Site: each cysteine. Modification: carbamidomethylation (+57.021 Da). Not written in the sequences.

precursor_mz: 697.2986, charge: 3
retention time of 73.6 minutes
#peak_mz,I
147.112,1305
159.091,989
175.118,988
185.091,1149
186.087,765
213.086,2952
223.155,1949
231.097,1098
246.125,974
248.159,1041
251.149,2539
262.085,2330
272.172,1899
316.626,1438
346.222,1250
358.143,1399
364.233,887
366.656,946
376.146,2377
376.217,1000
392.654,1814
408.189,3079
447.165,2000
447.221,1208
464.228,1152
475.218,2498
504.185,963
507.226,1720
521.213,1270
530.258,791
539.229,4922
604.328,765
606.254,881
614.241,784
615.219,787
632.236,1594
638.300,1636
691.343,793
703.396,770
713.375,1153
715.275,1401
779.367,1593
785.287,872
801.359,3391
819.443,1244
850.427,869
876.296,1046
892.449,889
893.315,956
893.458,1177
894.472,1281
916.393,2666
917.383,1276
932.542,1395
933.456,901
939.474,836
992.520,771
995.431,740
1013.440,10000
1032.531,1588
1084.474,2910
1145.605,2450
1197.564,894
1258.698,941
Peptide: TCNAGQTCIAPDYVMCTK (prob. 99%)
Modified residues: only the fixed ones; Calculated mass: 2088.8737 Da; Error: +0.1 ppm; Cleavages seen: 14 of 17; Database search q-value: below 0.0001; Precursor neutral mass: 2088.874 Da
Matched peaks: 1013.440 y8, 539.229 y4, 801.359 y6, 408.189 y3, 213.086 PD internal, 1084.474 y9, 916.393 y7, 475.218 PDYV internal, 376.146 PDY internal, 262.085 b2, 447.165 b4, 507.226 y8++, 638.300 y5, 632.236 b6, 715.275 b7-H2O, 147.112 y1, 521.213 y4-H2O, 185.091 PD-CO internal, 876.296 b8-NH3, 248.159 y2, 504.185 b5, 893.315 b8, 1197.564 y10, 606.254 PDYVM internal, 615.219 b6-NH3, 614.241 b6-H2O, 186.087 NA internal, 995.431 y8-H2O

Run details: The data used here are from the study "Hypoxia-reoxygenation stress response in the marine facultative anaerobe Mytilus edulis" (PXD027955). The sample analysed here came from Mytilus edulis. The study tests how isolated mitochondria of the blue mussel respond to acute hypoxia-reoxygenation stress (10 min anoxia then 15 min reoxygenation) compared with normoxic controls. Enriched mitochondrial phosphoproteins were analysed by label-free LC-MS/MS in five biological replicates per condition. The sample: material: digestive gland mitochondria; extract: phosphoprotein enrichment; treatment: normoxic control. Peptides were generated by digestion with trypsin. Instrument for these spectra: Q Exactive.